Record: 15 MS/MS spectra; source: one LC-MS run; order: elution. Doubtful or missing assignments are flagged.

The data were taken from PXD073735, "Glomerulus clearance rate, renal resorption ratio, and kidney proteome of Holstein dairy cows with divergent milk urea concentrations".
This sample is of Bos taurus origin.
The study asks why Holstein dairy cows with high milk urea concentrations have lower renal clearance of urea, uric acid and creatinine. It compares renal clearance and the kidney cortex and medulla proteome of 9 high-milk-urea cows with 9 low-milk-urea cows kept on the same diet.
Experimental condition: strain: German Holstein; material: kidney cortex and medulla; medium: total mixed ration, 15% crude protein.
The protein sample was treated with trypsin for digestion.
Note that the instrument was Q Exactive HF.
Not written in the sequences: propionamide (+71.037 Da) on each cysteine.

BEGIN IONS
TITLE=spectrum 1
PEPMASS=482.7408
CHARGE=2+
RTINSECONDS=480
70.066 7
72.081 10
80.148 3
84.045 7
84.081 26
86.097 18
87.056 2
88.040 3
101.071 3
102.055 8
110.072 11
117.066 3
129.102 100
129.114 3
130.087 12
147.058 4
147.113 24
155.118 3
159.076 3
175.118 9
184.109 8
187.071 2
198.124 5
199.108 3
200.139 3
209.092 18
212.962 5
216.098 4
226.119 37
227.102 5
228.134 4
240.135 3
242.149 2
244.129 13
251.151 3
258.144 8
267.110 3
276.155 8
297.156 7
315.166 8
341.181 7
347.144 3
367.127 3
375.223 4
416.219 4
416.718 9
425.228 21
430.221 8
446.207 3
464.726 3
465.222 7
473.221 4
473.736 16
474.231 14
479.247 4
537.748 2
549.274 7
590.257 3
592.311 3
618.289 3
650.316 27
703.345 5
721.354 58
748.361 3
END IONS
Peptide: DKATCVEK [confident]
Molecular formula: C39H69N11O15S
Calculated mass: 963.4695 Da
Error: -2.6 ppm
Matched intensity: 71%
Source protein: Serotransferrin (TF, Q29443)
Protein positions: 618-625
Species: Bos taurus
Labelled peaks:
mz,ion
147.113,y1 +K
276.155,y2 +E
375.223,y3 +V
549.274,y4 +C
650.316,y5 +T
721.354,y6 +A
425.228,y7++ +K
244.129,b2 +DK
315.166,b3 +A
590.257,b5 +TC
129.102,y1-H2O
130.087,y1-NH3
258.144,y2-H2O
703.345,y6-H2O
416.718,y7-NH3++
226.119,b2-H2O
227.102,b2-NH3
297.156,b3-H2O
88.040,a1
473.736,precursor-H2O++
474.231,precursor-NH3++
200.139,internal KA
446.207,internal ATCV
72.081,V immonium
84.045,E-H2O immonium
84.081,K-NH3 immonium
102.055,E immonium

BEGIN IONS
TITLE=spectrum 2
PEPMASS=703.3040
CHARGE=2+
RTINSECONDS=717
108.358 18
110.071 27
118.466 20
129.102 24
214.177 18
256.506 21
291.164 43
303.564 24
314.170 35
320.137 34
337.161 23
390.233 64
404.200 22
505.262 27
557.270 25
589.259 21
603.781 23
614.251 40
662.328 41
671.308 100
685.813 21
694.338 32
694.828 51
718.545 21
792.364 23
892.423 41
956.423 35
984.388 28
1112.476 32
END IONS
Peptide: [+42.0106]-ADNRDPASDQM[+15.9949]K [probable]
Molecular formula: C54H88N18O24S
Calculated mass: 1404.5940 Da
Error: -0.4 ppm
Matched intensity: 31%
Source protein: Catalase (CAT, P00432)
Protein positions: 2-13
Species: Bos taurus
Labelled peaks:
mz,ion
792.364,y7
589.259,y10++ +NRD
614.251,b5
984.388,b9
1112.476,b10 +Q
129.102,y1-H2O
557.270,y10-CH4SO++
671.308,precursor-CH4SO++

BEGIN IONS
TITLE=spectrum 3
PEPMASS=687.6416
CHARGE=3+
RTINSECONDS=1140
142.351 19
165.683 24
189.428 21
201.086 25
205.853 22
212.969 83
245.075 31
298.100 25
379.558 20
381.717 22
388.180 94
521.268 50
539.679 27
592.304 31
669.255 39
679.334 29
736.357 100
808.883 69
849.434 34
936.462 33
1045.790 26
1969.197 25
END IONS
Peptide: EDAEGQTQHESLGSAGTSTR [probable]
Molecular formula: C80H129N27O37
Calculated mass: 2059.9043 Da
Error: -0.6 ppm
Matched intensity: 50%
Source protein: Solute carrier family 23 member 1 (SLC23A1, A0AAA9TVF2)
Protein positions: 41-60
Species: Bos taurus
Labelled peaks:
mz,ion
521.268,y5
592.304,y6 +A
679.334,y7 +S
736.357,y8 +G
849.434,y9 +L
936.462,y10 +S
808.883,y16++
245.075,b2 +ED
298.100,b3-H2O
201.086,internal AE

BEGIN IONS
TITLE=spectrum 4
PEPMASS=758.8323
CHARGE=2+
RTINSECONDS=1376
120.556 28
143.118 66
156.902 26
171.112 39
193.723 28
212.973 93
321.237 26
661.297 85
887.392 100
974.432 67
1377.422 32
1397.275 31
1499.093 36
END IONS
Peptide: GIENESPEPDCQK [probable]
Molecular formula: C61H97N17O26S
Calculated mass: 1515.6511 Da
Error: -0.7 ppm
Matched intensity: 54%
Source protein: Acyl-CoA-binding domain-containing protein 4 (ACBD4, Q2KHT9)
Protein positions: 2-14
Species: Bos taurus
Labelled peaks:
mz,ion
661.297,y5
887.392,y7 +PE
974.432,y8 +S
171.112,b2 +GI
143.118,a2

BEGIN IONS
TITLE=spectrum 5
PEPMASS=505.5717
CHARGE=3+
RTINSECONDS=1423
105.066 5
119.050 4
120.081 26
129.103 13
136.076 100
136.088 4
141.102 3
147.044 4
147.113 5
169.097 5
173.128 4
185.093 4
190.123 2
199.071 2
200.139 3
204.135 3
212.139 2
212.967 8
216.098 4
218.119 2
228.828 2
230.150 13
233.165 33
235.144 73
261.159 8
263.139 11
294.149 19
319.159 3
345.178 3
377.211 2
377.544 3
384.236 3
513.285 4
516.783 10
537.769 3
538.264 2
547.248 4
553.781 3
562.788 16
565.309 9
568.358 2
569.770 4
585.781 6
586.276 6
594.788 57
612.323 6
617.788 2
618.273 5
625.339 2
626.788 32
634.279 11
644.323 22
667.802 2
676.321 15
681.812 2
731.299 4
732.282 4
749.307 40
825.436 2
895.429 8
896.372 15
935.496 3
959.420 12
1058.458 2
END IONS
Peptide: YVNLREPSM[+15.9949]DM[+15.9949]K [probable]
Molecular formula: C63H103N17O22S2
Calculated mass: 1513.6905 Da
Error: +1.8 ppm
Matched intensity: 55%
Source protein: NADH dehydrogenase [ubiquinone] iron-sulfur protein 8, mitochondrial (NDUFS8, P42028)
Protein positions: 40-51
Species: Bos taurus
Labelled peaks:
mz,ion
147.113,y1 +K
294.149,y2 +M[+15.9949]
569.770,y9++
626.788,y10++ +N
676.321,y11++ +V
263.139,b2 +YV
129.103,y1-H2O
230.150,y2-CH4SO
345.178,y3-CH4SO
537.769,y9-CH4SO++
594.788,y10-CH4SO++
617.788,y10-H2O++
618.273,y10-NH3++
644.323,y11-CH4SO++
667.802,y11-NH3++
235.144,a2
384.236,internal NLR
136.076,Y immonium
Probably co-isolated: LFDSNNDGK, charge 2, m/z 505.23; its peaks: y2 204.135, b2 261.159, y3 319.159, y5 547.248, y6 634.279, y7 749.307, y8 896.372

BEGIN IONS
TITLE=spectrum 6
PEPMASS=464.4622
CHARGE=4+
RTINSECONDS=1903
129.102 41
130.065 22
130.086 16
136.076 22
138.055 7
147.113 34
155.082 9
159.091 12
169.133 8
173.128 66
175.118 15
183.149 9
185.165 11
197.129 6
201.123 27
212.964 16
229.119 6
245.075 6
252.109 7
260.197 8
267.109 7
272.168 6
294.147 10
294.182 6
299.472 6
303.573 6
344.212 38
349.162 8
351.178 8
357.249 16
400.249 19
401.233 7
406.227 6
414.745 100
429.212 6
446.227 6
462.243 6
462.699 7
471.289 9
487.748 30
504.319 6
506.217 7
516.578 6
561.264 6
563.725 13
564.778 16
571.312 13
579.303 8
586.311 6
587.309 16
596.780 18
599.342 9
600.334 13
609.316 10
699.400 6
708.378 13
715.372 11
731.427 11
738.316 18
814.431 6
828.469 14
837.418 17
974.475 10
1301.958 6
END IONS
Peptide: GRHEEEWSDEENPLK [confident]
Molecular formula: C78H115N23O30
Calculated mass: 1853.8180 Da
Error: +0.9 ppm
Matched intensity: 21%
Source protein: Protein kinase C and casein kinase substrate in neurons 3 (PACSIN3, A0AAA9TSI6)
Protein positions: 421-435
Species: Bos taurus
Labelled peaks:
mz,ion
147.113,y1 +K
260.197,y2 +L
357.249,y3 +P
471.289,y4 +N
600.334,y5 +E
738.316,b6
462.699,b7++ +W
506.217,b8++ +S
563.725,b9++ +D
129.102,y1-H2O
130.086,y1-NH3
159.091,W immonium

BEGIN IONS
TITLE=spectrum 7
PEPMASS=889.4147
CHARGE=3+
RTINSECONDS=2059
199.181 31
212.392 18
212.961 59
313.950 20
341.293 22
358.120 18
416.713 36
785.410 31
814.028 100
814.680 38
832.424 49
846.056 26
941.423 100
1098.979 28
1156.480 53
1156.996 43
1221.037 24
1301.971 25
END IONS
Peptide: LLKDGEEPTVYSDEEEPKDESTR [possible]
Labelled peaks:
mz,ion
832.424,y7
416.713,y7++
941.423,y16++
1098.979,y19++ +GEE
1156.480,y20++ +D
814.028,y21+++ +K
785.410,b7
199.181,a2

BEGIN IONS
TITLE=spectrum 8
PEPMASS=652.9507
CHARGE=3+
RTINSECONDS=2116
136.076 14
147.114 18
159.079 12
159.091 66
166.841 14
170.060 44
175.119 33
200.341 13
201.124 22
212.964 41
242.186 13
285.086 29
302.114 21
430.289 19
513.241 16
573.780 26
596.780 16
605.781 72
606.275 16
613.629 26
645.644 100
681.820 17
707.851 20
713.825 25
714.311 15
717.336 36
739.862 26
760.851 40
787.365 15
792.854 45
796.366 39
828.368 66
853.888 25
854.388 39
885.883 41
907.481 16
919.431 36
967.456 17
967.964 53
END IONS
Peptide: WDASASEPEYM[+15.9949]EDVRR [probable]
Molecular formula: C82H121N23O31S
Calculated mass: 1955.8320 Da
Error: -0.9 ppm
Matched intensity: 47%
Source protein: Mitofusin 1 (MFN1, F1MPL1)
Protein positions: 239-254
Species: Bos taurus
Labelled peaks:
mz,ion
175.119,y1 +R
430.289,y3 +VR
605.781,y9++
713.825,y11++ +SE
792.854,y13++ +SA
828.368,y14++ +A
885.883,y15++ +D
302.114,b2 +WD
573.780,y9-CH4SO++
596.780,y9-H2O++
681.820,y11-CH4SO++
760.851,y13-CH4SO++
853.888,y15-CH4SO++
136.076,Y immonium
159.091,W immonium
854.388,y15-CH4SO++ iso1

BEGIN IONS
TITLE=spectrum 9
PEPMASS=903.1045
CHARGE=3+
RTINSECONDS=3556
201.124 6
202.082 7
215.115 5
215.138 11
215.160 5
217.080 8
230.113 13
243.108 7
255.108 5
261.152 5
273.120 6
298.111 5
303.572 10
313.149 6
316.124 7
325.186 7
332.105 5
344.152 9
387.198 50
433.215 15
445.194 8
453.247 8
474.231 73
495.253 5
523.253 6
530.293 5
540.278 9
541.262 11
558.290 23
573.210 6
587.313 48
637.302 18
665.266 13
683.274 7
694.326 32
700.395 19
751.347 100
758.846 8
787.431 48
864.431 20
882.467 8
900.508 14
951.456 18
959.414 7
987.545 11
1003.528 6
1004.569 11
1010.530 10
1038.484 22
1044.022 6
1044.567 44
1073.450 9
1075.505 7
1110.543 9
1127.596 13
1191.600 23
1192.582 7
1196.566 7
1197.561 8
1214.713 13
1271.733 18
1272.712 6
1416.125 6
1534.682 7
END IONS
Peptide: ITTQNPLNQSSM[+15.9949]NAM[+15.9949]GSLSILSPDR [confident]
Molecular formula: C110H187N33O42S2
Calculated mass: 2706.2953 Da
Error: -1.3 ppm
Matched intensity: 51%
Source protein: Stalled ribosome sensor GCN1 (GCN1, A0A3Q1N191)
Protein positions: 727-751
Species: Bos taurus
Labelled peaks:
mz,ion
387.198,y3 +PDR
474.231,y4 +S
587.313,y5 +L
700.395,y6 +I
787.431,y7 +S
900.508,y8 +L
987.545,y9 +S
1044.567,y10 +G
1191.600,y11 +M[+15.9949]
1075.505,y20++
1196.566,y22++ +QN
215.138,b2 +IT
558.290,b5 +TQN
882.467,b8 +PLN
1010.530,b9 +Q
273.120,y2-NH3
1127.596,y11-CH4SO
540.278,b5-H2O
541.262,b5-NH3
530.293,a5
201.124,internal SL
215.115,internal QN-CO
230.113,internal TQ
243.108,internal QN
325.186,internal NPL
453.247,internal QNPL
Probably co-isolated: GGGGSFGYSYGGGSGGGFSASSLGGGFGGGSR, charge 3, m/z 902.39; its peaks: b5 316.124, y5 433.215, y7 637.302, b8 683.274, y8 694.326, y9 751.347, y10 864.431, y11 951.456

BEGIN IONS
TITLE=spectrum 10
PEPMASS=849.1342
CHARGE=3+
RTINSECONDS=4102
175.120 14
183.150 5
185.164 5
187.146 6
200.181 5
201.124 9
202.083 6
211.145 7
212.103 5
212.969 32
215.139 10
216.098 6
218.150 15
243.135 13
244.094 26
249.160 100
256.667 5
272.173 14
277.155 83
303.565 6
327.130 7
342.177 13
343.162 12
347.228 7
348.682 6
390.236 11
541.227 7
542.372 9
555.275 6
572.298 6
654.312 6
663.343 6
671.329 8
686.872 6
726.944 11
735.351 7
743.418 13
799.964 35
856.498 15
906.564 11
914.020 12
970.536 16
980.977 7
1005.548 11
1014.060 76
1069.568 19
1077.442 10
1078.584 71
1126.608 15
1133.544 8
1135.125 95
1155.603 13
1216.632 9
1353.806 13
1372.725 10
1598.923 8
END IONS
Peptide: LYLESNNIIISERPTDVLQTVK [probable]
Molecular formula: C113H189N29O37
Calculated mass: 2544.3799 Da
Error: +0.3 ppm
Matched intensity: 67%
Source protein: Tubulin-specific chaperone E (TBCE, Q32KS0)
Protein positions: 235-256
Species: Bos taurus
Labelled peaks:
mz,ion
347.228,y3 +TVK
1372.725,y12
686.872,y12++
743.418,y13++ +I
1598.923,y14 +I
799.964,y14++
856.498,y15++ +I
970.536,y17++ +NN
1014.060,y18++ +S
1078.584,y19++ +E
1135.125,y20++ +L
1216.632,y21++ +Y
277.155,b2 +LY
390.236,b3 +L
1005.548,y18-NH3++
1069.568,y19-H2O++
1126.608,y20-NH3++
249.160,a2
201.124,internal IS
202.083,internal SN
215.139,internal LE-CO
243.135,internal LE
342.177,internal NNI

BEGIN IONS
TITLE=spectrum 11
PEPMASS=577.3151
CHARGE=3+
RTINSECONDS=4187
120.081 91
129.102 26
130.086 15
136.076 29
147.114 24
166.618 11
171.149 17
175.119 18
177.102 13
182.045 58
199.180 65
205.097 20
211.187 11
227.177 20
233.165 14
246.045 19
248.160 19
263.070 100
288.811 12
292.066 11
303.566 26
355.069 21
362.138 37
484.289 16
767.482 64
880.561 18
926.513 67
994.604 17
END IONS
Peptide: DM[+15.9949]VVGFANLGILHVTK [confident]
Molecular formula: C78H128N20O22S
Calculated mass: 1728.9233 Da
Error: +0.1 ppm
Matched intensity: 63%
Source protein: Nuclear factor NF-kappa-B p105 subunit (NFKB1, A0AAA9T8S7)
Protein positions: 194-209
Species: Bos taurus
Labelled peaks:
mz,ion
147.114,y1 +K
248.160,y2 +T
484.289,y4 +HV
767.482,y7 +GIL
880.561,y8 +L
994.604,y9 +N
263.070,b2 +DM[+15.9949]
362.138,b3 +V
129.102,y1-H2O
130.086,y1-NH3
177.102,internal GF-CO
199.180,internal IL-CO
205.097,internal GF
227.177,internal IL
120.081,F immonium

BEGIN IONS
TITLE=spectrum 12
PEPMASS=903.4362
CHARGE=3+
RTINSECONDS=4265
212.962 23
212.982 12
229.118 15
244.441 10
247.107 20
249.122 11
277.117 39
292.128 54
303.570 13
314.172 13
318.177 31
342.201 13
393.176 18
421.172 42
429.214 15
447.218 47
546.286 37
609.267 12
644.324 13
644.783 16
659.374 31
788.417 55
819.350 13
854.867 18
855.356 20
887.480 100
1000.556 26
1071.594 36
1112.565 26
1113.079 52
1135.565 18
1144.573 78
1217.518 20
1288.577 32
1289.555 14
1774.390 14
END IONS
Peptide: SGFEPASLKEEM[+15.9949]GEEAIVELVENGK [probable]
Molecular formula: C116H186N28O44S
Calculated mass: 2707.2898 Da
Error: -1.1 ppm
Matched intensity: 73%
Source protein: Myosin-9 (MYH9, F1MQ37)
Protein positions: 39-63
Species: Bos taurus
Labelled peaks:
mz,ion
318.177,y3 +NGK
447.218,y4 +E
546.286,y5 +V
659.374,y6 +L
788.417,y7 +E
887.480,y8 +V
1000.556,y9 +I
1071.594,y10 +A
1144.573,y21++
292.128,b3 +SGF
421.172,b4 +E
819.350,b15++
854.867,b16++ +A
429.214,y4-H2O
1112.565,y21-CH4SO++
1135.565,y21-H2O++
393.176,a4
229.118,internal VE
249.122,internal FE-CO
277.117,internal FE
314.172,internal EAI
342.201,internal IVE

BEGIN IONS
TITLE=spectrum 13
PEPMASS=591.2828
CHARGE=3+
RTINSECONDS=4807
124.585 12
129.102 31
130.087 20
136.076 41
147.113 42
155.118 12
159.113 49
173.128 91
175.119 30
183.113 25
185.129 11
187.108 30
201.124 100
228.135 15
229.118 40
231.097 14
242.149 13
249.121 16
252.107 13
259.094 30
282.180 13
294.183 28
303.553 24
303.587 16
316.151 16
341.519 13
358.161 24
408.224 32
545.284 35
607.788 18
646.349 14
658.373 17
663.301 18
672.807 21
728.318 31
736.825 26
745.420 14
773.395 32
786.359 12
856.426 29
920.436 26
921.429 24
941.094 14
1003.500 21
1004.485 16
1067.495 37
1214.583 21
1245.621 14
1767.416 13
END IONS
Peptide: LSVEEFFM[+15.9949]DLHNFK [confident]
Molecular formula: C82H118N18O24S
Calculated mass: 1770.8287 Da
Error: -1.2 ppm
Matched intensity: 70%
Source protein: DIAPH1 protein (A0ABI0P1R2)
Protein positions: 24-37
Species: Bos taurus
Labelled peaks:
mz,ion
147.113,y1 +K
294.183,y2 +F
408.224,y3 +N
545.284,y4 +H
658.373,y5 +L
773.395,y6 +D
920.436,y7 +M[+15.9949]
1067.495,y8 +F
1214.583,y9 +F
607.788,y9++
736.825,y11++ +EE
786.359,y12++ +V
201.124,b2 +LS
129.102,y1-H2O
130.087,y1-NH3
1003.500,y8-CH4SO
663.301,y10-H2O++
728.318,y11-NH3++
183.113,b2-H2O
282.180,b3-H2O
173.128,a2
159.113,internal SV-CO
187.108,internal SV
229.118,internal VE
231.097,internal EE-CO
259.094,internal EE
316.151,internal SVE
358.161,internal VEE

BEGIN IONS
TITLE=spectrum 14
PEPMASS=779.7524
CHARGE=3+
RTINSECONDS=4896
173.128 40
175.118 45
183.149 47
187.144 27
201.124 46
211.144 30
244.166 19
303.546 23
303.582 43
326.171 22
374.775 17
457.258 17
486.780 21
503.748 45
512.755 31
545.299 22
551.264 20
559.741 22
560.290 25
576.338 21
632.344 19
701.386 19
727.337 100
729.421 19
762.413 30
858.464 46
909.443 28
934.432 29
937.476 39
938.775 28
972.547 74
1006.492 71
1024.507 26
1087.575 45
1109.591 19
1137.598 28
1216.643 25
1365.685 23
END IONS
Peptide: AARPTDDPLSLLDPLWTLNKT [probable]
Molecular formula: C105H169N27O33
Calculated mass: 2336.2376 Da
Error: -1.0 ppm
Matched intensity: 66%
Source protein: Tyrosine-protein phosphatase non-receptor type 23 (PTPN23, E1BIU7)
Protein positions: 1597-1617
Species: Bos taurus
Labelled peaks:
mz,ion
576.338,y5
762.413,y6 +W
972.547,y8 +PL
486.780,y8++
1087.575,y9 +D
727.337,b7
937.476,b9 +PL
1024.507,b10 +S
512.755,b10++
1137.598,b11 +L
1365.685,b13 +LD
1109.591,b20++
858.464,y7-NH3
1006.492,b10-H2O
503.748,b10-H2O++
560.290,b11-H2O++
173.128,internal LS-CO
183.149,internal PL-CO
201.124,internal LS
211.144,internal PL
326.171,internal DPL

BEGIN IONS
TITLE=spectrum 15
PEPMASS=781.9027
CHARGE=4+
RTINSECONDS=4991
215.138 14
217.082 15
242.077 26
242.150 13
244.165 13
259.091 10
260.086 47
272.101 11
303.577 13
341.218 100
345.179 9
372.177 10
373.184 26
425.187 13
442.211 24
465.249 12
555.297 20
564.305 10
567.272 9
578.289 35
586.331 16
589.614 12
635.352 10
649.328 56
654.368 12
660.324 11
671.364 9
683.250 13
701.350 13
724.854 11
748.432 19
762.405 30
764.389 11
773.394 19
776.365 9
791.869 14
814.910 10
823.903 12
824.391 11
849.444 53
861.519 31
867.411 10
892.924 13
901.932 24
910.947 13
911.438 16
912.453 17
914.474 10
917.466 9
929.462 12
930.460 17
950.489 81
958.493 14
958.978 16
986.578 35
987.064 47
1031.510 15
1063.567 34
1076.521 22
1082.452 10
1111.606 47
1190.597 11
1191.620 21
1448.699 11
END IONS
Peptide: LDKFAAEHTIFASNTSSLQITSLANSTTR [probable]
Molecular formula: C135H218N38O47
Calculated mass: 3123.5837 Da
Error: -0.6 ppm
Matched intensity: 36%
Labelled peaks:
mz,ion
578.289,y5
649.328,y6 +A
762.405,y7 +L
849.444,y8 +S
950.489,y9 +T
1063.567,y10 +I
1191.620,y11 +Q
912.453,b8
773.394,b14++
823.903,b15++ +T
910.947,b17++ +SS
1031.510,b19++ +LQ
917.466,y18-H2O++
764.389,b14-H2O++
814.910,b15-H2O++
901.932,b17-H2O++
958.493,b18-H2O++
958.978,b18-NH3++